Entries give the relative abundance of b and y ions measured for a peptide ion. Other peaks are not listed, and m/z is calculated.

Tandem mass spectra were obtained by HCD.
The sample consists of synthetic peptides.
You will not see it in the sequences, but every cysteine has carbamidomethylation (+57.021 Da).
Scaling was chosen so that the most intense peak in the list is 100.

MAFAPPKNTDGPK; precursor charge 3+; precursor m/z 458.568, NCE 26
(147.113 8) (y1+)
(203.085 12) (b2+)
(244.166 1) (y2+)
(301.187 12) (y3+)
(350.153 4) (b3+)
(372.199 3) (b7++)
(428.730 6) (y8++)
(477.256 100) (y9++)
(512.775 17) (y10++)
(586.309 27) (y11++)
(621.828 51) (y12++)
(631.305 6) (y6+)
(759.400 3) (y7+)
(856.452 11) (y8+)
(953.505 12) (y9+)
(1024.542 2) (y10+)

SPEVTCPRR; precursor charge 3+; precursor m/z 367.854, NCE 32
(175.119 17) (y1+)
(185.092 7) (b2+)
(214.640 3) (y3++)
(294.655 6) (y4++)
(314.135 2) (b3+)
(345.179 22) (y5++)
(394.713 59) (y6++)
(428.273 6) (y3+)
(459.235 100) (y7++)
(464.221 1) (b8++)
(507.761 12) (y8++)
(588.303 3) (y4+)
(689.351 6) (y5+)
(788.420 1) (y6+)

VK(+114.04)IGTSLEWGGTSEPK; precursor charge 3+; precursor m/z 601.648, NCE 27
(147.113 5) (y1+)
(244.166 28) (y2+)
(342.214 8) (b2+)
(373.208 3) (y3+)
(407.245 3) (b7++)
(431.209 19) (y8++)
(455.298 4) (b3+)
(460.240 6) (y4+)
(471.766 5) (b8++)
(512.319 3) (b4+)
(561.288 4) (y5+)
(564.806 4) (b9++)
(593.317 6) (b10++)
(613.367 4) (b5+)
(618.309 27) (y6+)
(675.331 100) (y7+)
(700.399 30) (b6+)
(731.365 3) (y14++)
(813.483 25) (b7+)
(861.410 62) (y8+)
(942.525 66) (b8+)
(990.453 18) (y9+)

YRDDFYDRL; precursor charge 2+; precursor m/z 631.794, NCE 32
(132.102 13) (y1+)
(288.203 89) (y2+)
(320.172 17) (b2+)
(403.230 8) (y3+)
(435.199 23) (b3+)
(550.226 100) (b4+)
(566.246 26) (b8++)
(697.294 37) (b5+)
(713.362 71) (y5+)
(828.389 30) (y6+)
(860.357 27) (b6+)
(943.416 60) (y7+)
(975.384 89) (b7+)

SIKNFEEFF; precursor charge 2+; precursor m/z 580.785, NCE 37
(166.086 100) (y1+)
(201.123 8) (b2+)
(313.155 34) (y2+)
(329.218 3) (b3+)
(442.197 1) (y3+)
(443.261 13) (b4+)
(537.269 2) (y8++)
(590.330 13) (b5+)
(719.372 9) (b6+)
(848.415 13) (b7+)
(960.446 6) (y7+)
(995.483 2) (b8+)

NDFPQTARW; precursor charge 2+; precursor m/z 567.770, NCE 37
(205.097 6) (y1+)
(230.077 43) (b2+)
(361.198 3) (y2+)
(377.146 14) (b3+)
(379.701 15) (y6++)
(432.235 5) (y3+)
(533.283 18) (y4+)
(661.342 21) (y5+)
(758.394 100) (y6+)
(905.463 13) (y7+)
(1020.490 1) (y8+)

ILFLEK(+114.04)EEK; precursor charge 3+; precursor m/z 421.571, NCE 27
(147.113 12) (y1+)
(227.175 42) (b2+)
(276.155 14) (y2+)
(324.172 1) (y4++)
(374.244 13) (b3+)
(388.693 2) (y5++)
(405.198 8) (y3+)
(445.235 19) (y6++)
(518.769 45) (y7++)
(575.311 14) (y8++)
(647.336 34) (y4+)
(776.378 100) (y5+)
(889.463 77) (y6+)
(1036.531 13) (y7+)

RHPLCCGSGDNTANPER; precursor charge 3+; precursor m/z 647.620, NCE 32
(175.119 25) (y1+)
(252.656 8) (b4++)
(294.167 100) (b2+)
(332.671 24) (b5++)
(391.220 5) (b3+)
(401.214 85) (y3+)
(412.686 17) (b6++)
(441.197 24) (b7++)
(484.713 13) (b8++)
(504.304 67) (b4+)
(513.224 5) (b9++)
(515.257 64) (y4+)
(570.737 27) (b10++)
(586.294 80) (y5+)
(627.759 21) (b11++)
(664.335 26) (b5+)
(678.283 12) (b12++)
(687.342 41) (y6+)
(713.801 6) (b13++)
(719.278 7) (y13++)
(801.385 44) (y7+)
(824.365 22) (b6+)
(881.387 16) (b7+)
(916.412 23) (y8+)
(968.419 4) (b8+)
(973.433 46) (y9+)
(1025.440 10) (b9+)
(1060.465 20) (y10+)
(1117.487 34) (y11+)
(1140.467 16) (b10+)
(1254.510 4) (b11+)
(1277.517 10) (y12+)
(1437.548 6) (y13+)

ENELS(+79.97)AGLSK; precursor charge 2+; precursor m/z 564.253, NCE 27
(147.113 6) (y1+)
(234.145 5) (y2+)
(244.093 25) (b2+)
(373.135 25) (b3+)
(486.219 4) (b4+)
(642.286 100) (y6+)
(755.370 38) (y7+)
(884.412 13) (y8+)

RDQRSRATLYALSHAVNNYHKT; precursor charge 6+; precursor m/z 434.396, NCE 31
(120.066 11) (y1+)
(193.113 1) (y3++)
(248.160 11) (y2+)
(272.135 100) (b2+)
(274.645 2) (y4++)
(324.509 2) (b8+++)
(361.849 5) (y9+++)
(362.204 5) (b9+++)
(385.219 16) (y3+)
(388.688 2) (y6++)
(400.218 1) (b6++)
(416.558 13) (b10+++)
(428.555 3) (y11+++)
(438.222 3) (y7++)
(440.237 26) (b11+++)
(452.234 2) (y12+++)
(473.741 5) (y8++)
(477.932 10) (b12+++)
(486.260 12) (b8++)
(506.943 25) (b13+++)
(542.270 7) (y9++)
(542.802 3) (b9++)
(548.283 7) (y4+)
(552.629 5) (b14+++)
(576.308 5) (b15+++)
(585.786 3) (y10++)
(609.331 3) (b16+++)
(624.334 27) (b10++)
(642.328 2) (y11++)
(647.345 4) (b17+++)
(659.852 15) (b11++)
(662.326 3) (y5+)
(716.394 4) (b12++)
(759.910 2) (b13++)
(776.369 5) (y6+)
(875.437 1) (y7+)
(946.474 2) (y8+)

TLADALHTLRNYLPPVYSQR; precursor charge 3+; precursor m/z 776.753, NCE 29
(175.119 5) (y1+)
(215.139 27) (b2+)
(286.176 4) (b3+)
(375.201 5) (y6++)
(401.203 7) (b4+)
(423.727 69) (y7++)
(472.240 6) (b5+)
(546.812 4) (b10++)
(553.273 4) (y4+)
(585.324 4) (b6+)
(603.833 13) (b11++)
(652.341 2) (y5+)
(685.365 48) (b12++)
(696.873 5) (y11++)
(722.383 5) (b7+)
(741.907 43) (b13++)
(749.394 39) (y6+)
(753.415 6) (y12++)
(790.433 6) (b14++)
(803.939 19) (y13++)
(823.431 3) (b8+)
(846.447 100) (y7+)
(872.468 38) (y14++)
(929.010 17) (y15++)
(959.531 6) (y8+)
(964.529 20) (y16++)
(1013.541 7) (b18++)
(1022.042 26) (y17++)
(1057.561 71) (y18++)
(1122.594 2) (y9+)
(1236.637 3) (y10+)
(1369.722 2) (b12+)
(1482.806 13) (b13+)

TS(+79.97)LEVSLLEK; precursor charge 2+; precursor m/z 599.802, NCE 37
(147.113 50) (y1+)
(269.053 8) (b2+)
(276.155 41) (y2+)
(389.239 46) (y3+)
(502.324 21) (y4+)
(589.356 83) (y5+)
(688.424 84) (y6+)
(817.467 100) (y7+)
(930.551 5) (y8+)

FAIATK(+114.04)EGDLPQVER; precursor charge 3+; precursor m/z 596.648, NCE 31
(175.119 11) (y1+)
(219.113 36) (b2+)
(304.162 5) (y2+)
(314.674 41) (y5++)
(332.197 9) (b3+)
(371.216 5) (y6++)
(403.230 11) (y3+)
(531.289 11) (y4+)
(628.341 100) (y5+)
(642.831 16) (y10++)
(693.355 20) (y11++)
(728.873 14) (y12++)
(741.425 16) (y6+)
(785.415 13) (y13++)
(820.934 3) (y14++)
(856.452 6) (y7+)
(913.474 28) (y8+)
(1042.516 24) (y9+)
(1047.510 7) (b9+)